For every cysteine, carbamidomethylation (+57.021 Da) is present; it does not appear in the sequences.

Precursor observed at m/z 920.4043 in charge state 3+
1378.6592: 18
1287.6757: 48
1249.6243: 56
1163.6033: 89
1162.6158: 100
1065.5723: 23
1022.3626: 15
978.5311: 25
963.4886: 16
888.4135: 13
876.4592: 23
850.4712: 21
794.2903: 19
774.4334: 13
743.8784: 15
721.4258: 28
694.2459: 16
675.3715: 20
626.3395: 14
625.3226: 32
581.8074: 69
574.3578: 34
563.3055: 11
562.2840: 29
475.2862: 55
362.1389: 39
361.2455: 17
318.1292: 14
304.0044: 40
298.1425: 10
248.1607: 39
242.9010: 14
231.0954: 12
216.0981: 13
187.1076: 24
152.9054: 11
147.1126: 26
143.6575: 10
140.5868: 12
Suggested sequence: DVM(+15.99)SDETNNEETESPSQEFVNITK (99%)
PTMs: oxidation on M3; Elemental formula: C112H175N29O50S; Calculated monoisotopic mass: 2758.1763 Da; Share of listed intensity explained: 63%; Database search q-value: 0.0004; Protein: Microtubule associated protein 1B (MAP1B, A0A3Q1MTY6); Protein positions: 1133-1156; Precursor neutral mass: 2758.191 Da; Stretches of unproven order: D1-M3, S4-T7, E10-T12
Identified fragments:
- 1162.62: y10
- 581.81: y10^2
- 1249.62: y11
- 475.29: y4
- 362.14: b3
- 248.16: y2
- 574.36: y5
- 625.32: y11^2
- 721.43: y6
- 147.11: y1
- 978.53: y8
- 187.11: a2
- 1065.57: y9
- 850.47: y7
- 794.29: b7
- 1378.66: y12
- 361.25: y3
- 1022.36: b9
- 318.13: internal TES
- 216.10: internal TN
- 298.14: b3-CH4SO

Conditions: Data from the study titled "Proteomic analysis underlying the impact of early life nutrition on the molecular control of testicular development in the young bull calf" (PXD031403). The sample originates from Bos taurus. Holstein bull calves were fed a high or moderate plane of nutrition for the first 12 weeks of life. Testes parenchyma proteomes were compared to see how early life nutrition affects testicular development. The sample: material: testes parenchyma. Enzyme: trypsin. Precursors were fragmented using HCD; instrument: Q Exactive.